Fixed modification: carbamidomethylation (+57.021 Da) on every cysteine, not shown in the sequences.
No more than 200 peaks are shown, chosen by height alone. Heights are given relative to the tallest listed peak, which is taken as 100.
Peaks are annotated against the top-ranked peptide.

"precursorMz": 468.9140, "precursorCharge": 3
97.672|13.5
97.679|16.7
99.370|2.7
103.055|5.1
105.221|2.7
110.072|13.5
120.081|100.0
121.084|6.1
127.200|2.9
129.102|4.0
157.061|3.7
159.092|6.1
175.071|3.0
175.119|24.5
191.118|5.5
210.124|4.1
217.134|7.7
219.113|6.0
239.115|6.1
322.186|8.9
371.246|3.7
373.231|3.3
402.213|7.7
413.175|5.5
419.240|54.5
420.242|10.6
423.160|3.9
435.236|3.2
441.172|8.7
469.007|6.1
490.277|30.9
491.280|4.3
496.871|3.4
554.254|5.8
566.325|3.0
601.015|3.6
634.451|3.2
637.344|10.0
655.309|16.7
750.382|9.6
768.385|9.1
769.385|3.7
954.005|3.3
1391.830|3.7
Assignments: 110.072 immonium H, 120.081 immonium F, 121.084 immonium F M+1, 175.071 a2, 175.119 y1, 191.118 int(FA-CO), 210.124 y3++, 219.113 int(FA), 239.115 int(TH), 322.186 y2, 402.213 y3-NH3, 413.175 a4, 419.240 y3, 420.242 y3 M+1, 423.160 b4-H2O, 441.172 b4, 490.277 y4, 491.280 y4 M+1, 554.254 b5, 637.344 y5, 655.309 b6, 750.382 b7-H2O, 768.385 b7, 769.385 b7 M+1
Match: SDTHITLFAPFR (confidence 0.99)
Chemical formula: C65H97N17O18
Monoisotopic mass: 1403.7197 Da
Mass error: +0.3 ppm
Explained intensity: 78%
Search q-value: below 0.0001
Protein's organism: Leishmania tarentolae
Neutral mass: 1403.720 Da
Order not fixed by the main ion series: S1-H4

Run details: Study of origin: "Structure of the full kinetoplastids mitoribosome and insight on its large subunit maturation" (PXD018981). The study's record names Leishmania tarentolae and Trypanosoma cruzi cruzi. The digest was prepared with trypsin. Tandem mass spectra were obtained on Q Exactive by means of HCD fragmentation.